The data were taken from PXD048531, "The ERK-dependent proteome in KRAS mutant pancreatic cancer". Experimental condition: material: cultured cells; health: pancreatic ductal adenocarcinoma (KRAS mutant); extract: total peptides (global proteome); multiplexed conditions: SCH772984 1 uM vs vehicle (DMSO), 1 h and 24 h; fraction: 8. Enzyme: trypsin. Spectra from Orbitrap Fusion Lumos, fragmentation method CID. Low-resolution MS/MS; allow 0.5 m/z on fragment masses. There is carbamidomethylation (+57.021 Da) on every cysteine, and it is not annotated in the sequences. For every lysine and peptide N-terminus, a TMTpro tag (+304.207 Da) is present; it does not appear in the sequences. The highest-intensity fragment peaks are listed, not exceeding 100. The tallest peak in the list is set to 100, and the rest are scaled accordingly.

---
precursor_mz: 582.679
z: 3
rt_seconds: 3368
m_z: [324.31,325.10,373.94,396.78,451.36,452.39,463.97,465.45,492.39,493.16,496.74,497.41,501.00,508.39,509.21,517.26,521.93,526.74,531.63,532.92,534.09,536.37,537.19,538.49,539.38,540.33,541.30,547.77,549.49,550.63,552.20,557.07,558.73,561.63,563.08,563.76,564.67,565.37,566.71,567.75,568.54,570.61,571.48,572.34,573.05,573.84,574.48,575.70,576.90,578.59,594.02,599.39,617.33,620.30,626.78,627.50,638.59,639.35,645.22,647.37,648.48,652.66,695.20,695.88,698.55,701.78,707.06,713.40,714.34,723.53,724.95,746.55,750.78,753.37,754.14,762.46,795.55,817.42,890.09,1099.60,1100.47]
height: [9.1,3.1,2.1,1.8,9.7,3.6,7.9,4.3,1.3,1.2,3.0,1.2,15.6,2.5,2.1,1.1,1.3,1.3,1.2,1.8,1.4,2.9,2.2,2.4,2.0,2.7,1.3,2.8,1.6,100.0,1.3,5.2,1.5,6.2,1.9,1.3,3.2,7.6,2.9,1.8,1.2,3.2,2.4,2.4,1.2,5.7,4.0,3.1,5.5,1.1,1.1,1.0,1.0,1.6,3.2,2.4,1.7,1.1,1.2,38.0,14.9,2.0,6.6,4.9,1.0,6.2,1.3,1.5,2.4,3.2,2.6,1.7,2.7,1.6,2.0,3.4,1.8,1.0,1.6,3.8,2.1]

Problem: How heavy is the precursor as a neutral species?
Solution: 1745.015 Da, which is the difference m/z − 1.00728 multiplied by 3.

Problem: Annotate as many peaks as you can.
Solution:
mz,ion
550.63,b7^2 or y2
647.37,y3
501.00,b6^2
451.36,y1
324.31,y3^2
465.45,b5^2
1099.60,b7
452.39,y1 isotope
1100.47,b7 isotope

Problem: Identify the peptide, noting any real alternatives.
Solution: HCDVLAVPVK
Confidence: 0.98
Could also be: none